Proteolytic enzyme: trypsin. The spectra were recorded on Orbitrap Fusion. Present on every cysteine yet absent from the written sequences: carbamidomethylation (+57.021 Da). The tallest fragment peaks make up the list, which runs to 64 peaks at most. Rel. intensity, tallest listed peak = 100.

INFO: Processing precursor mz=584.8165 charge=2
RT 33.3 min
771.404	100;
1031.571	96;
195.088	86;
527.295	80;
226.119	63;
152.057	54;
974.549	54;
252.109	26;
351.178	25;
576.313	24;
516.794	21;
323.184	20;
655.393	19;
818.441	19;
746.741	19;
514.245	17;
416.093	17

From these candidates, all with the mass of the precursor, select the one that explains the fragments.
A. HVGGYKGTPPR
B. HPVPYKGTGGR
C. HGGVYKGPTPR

Choice C, HGGVYKGPTPR. Count of matched b and y ions: 6 for A, 1 for B and 9 for C.

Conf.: almost certain
Matched peaks:
m/z 195.088: b(2)
m/z 252.109: b(3)
m/z 323.184: a(4)
m/z 351.178: b(4)
m/z 514.245: b(5)
m/z 527.295: y(5)
m/z 655.393: y(6)
m/z 818.441: y(7)
m/z 974.549: y(9)
m/z 1031.571: y(10)